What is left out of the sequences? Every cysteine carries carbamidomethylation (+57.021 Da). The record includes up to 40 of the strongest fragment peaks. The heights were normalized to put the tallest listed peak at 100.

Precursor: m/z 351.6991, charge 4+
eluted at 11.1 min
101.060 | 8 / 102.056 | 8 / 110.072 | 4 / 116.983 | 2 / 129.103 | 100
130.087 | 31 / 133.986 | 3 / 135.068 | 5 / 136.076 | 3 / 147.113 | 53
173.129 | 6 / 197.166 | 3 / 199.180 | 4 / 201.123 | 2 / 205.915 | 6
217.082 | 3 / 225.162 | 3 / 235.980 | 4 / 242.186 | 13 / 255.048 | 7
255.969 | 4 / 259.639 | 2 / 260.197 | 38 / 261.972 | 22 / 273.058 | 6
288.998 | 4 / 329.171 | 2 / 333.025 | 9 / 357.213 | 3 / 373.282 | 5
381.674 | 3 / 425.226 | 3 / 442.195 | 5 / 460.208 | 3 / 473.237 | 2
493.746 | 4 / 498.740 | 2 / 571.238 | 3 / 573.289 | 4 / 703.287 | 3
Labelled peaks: 129.103 -> y1-H2O; 147.113 -> y1; 260.197 -> y2; 130.087 -> y1-NH3; 242.186 -> b2; 102.056 -> immonium E; 373.282 -> y3; 573.289 -> b5; 357.213 -> b3; 460.208 -> KDSE internal; 225.162 -> b2-NH3
Rank 1: LKDSEKENSLLK
Conf.: 99%
Other contenders: none in contention
PTMs: none
Molecular formula: C60H106N16O22
Precursor error: +0.4 ppm
Protein match: 5-azacytidine-induced protein 2 (AZI2, Q9H6S1)
Location: 52-63
Observed mass: 1402.767 Da

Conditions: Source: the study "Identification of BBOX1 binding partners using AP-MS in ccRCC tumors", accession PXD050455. Sample species: Homo sapiens. The sample: material: cell-derived xenograft tumor; extract: HA-agarose immunoprecipitate, tryptic digest. The digestion used trypsin. The peptide ions were fragmented by HCD; the mass spectrometer was Q Exactive HF.